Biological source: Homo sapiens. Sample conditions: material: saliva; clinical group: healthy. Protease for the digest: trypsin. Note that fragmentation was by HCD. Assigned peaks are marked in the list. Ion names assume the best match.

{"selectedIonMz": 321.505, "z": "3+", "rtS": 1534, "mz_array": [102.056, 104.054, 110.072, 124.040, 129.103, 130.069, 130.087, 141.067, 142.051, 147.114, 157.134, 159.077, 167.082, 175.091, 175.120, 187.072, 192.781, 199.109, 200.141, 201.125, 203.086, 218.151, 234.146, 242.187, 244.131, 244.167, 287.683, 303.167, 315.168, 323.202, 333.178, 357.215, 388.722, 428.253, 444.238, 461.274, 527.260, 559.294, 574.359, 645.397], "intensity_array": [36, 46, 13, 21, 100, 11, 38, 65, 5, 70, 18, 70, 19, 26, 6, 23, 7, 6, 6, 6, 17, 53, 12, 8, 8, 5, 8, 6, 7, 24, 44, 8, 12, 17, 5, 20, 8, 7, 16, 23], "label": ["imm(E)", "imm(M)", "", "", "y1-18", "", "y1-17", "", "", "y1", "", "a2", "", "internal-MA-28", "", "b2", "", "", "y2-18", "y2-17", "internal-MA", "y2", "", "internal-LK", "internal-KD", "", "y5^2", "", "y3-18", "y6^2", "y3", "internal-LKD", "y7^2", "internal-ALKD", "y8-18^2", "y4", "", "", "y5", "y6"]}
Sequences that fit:
  GEMALKDAK, probability 0.99
Modifications: none
Formula: C40H71N11O14S
Calculated monoisotopic mass: 961.4903 Da
Share of listed intensity explained: 77%
Residues whose order the peaks leave open: G1-E2